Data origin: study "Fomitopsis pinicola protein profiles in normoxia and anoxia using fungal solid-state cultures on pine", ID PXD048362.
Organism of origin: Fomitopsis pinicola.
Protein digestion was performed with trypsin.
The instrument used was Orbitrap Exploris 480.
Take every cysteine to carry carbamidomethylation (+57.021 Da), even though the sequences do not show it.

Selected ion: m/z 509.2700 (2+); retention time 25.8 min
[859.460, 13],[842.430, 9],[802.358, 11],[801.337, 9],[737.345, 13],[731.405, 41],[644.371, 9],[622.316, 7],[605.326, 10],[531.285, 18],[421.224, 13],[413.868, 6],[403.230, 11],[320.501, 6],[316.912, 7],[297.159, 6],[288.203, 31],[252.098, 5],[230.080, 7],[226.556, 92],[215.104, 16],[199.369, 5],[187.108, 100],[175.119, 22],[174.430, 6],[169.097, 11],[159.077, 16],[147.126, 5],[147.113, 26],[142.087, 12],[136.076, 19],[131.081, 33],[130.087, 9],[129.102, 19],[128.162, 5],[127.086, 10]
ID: SAQSLQDLR
Match probability: 99%
Also possible: nothing close
Chemical formula: C41H72N14O16; Calculated mass: 1016.5251 Da; Precursor mass error: +0.4 ppm; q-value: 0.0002; Measured neutral mass: 1016.525 Da; Residues the ladder does not order: S1-A2
Peak assignments:
  131.081 a2
  159.077 b2
  175.119 y1
  288.203 y2
  403.230 y3
  421.224 y7-H2O^2
  531.285 y4
  644.371 y5
  731.405 y6
  842.430 y7-NH3
  859.460 y7